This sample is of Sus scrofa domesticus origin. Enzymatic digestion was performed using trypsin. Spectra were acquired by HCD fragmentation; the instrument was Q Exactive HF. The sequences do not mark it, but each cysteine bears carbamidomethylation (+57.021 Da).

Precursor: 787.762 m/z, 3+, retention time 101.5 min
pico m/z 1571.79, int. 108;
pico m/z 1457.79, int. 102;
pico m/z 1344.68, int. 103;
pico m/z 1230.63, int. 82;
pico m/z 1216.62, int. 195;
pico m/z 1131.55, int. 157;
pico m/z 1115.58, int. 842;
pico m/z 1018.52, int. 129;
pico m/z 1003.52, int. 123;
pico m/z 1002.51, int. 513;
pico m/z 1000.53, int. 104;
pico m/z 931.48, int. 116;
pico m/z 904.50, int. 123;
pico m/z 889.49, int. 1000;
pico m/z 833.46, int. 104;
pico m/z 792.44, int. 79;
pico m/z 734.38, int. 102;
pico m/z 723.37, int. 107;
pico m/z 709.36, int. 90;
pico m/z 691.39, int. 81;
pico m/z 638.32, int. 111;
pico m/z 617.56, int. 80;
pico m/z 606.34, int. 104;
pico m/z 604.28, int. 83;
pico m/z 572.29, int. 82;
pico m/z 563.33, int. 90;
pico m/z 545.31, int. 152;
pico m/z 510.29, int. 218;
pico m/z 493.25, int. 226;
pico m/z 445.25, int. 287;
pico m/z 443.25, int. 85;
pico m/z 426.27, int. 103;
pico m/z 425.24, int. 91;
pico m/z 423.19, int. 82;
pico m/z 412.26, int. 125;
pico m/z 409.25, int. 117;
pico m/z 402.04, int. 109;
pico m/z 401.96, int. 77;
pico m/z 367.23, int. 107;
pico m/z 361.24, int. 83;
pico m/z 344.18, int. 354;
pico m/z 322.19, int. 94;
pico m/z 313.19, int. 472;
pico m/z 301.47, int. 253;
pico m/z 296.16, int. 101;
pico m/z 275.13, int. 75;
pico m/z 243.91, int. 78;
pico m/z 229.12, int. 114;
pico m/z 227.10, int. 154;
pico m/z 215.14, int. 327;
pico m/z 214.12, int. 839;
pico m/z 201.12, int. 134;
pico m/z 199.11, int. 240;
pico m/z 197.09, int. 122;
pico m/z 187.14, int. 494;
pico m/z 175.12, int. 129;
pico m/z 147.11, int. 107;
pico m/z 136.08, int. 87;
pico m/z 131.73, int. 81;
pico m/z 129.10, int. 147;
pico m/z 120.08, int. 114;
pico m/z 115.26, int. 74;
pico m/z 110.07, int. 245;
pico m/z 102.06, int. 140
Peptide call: VNVVLGAHNLQTPEPTQQIFR
ID confidence: confident
PTMs: none; Explained intensity: 54%; Measured neutral mass: 2360.264 Da; Order not shown by the fragments: V1-N2, L5-N9, Q18-I19
Marked peaks: 889.49 = y7 | 1115.58 = y9 | 214.12 = b2 | 313.19 = b3 | 445.25 = y7++ | 110.07 = Imm-H | 199.11 = internal-TP | 493.25 = internal-HNLQ | 1216.62 = y10 | 227.10 = internal-PE | 102.06 = Imm-E | 175.12 = y1 | 1018.52 = y8 | 412.26 = b4 | 904.50 = b9 | 197.09 = b2-NH3 | 120.08 = Imm-F | 1000.53 = y8-H2O | 426.27 = internal-NVVL | 1344.68 = y11 | 1457.79 = y12 | 296.16 = b3-NH3 | 322.19 = y2 | 563.33 = y4 | 691.39 = y5 | 792.44 = y6